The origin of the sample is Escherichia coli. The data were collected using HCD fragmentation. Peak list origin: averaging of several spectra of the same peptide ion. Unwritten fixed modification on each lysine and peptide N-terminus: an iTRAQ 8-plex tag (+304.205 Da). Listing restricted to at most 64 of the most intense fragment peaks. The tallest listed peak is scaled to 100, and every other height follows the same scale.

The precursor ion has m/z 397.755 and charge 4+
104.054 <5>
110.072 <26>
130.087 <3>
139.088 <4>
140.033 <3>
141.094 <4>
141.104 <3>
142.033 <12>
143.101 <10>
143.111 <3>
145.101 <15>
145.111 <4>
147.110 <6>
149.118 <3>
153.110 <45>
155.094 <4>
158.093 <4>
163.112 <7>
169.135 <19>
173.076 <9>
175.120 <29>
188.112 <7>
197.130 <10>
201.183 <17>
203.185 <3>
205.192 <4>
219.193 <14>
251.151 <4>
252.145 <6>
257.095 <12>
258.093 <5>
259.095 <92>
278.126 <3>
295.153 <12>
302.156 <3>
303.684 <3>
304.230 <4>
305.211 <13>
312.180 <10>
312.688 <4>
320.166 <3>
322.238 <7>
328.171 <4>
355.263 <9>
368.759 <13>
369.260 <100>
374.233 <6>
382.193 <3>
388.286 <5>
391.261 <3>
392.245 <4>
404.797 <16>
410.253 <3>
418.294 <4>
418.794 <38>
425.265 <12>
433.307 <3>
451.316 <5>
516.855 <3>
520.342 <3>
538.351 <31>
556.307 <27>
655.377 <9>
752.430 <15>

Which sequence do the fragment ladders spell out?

For precursor m/z 397.755 and charge 4+: neutral mass 1586.991 Da.

From a start of water plus a proton (19.018), the y ions read from the C-terminal end:
y1 175.120: +156.102 = R
y2 312.180: +137.060 = H
y3 425.265: +113.085 = L/I
y4 556.307: +131.042 = M
y5 655.377: +99.070 = V
y6 752.430: +97.053 = P
Going from the last y ion to the whole peptide (MH+): 835.57 = a mass that would fit K(+304.21) + V, after taking off the terminal +304.21

Putting the steps together: <gap 835.57>PVMLHR. This is not a full sequence. Read L as L or I.

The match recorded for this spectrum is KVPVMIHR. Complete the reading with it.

835.57 = [iTRAQ8plex]-K[iTRAQ8plex]V (calculated 835.574)
The peptide's calculated mass is 1586.990 Da.

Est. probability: 99%
Ion assignments:
175.120 y1
312.180 y2
425.265 y3
556.307 y4
655.377 y5
752.430 y6
369.260 b1^2
418.794 b2^2
516.855 b4^2
158.093 y1-NH3
295.153 y2-NH3
328.171 internal PVM
382.193 internal MIH
104.054 imm(M)
110.072 imm(H)
305.211 whole tag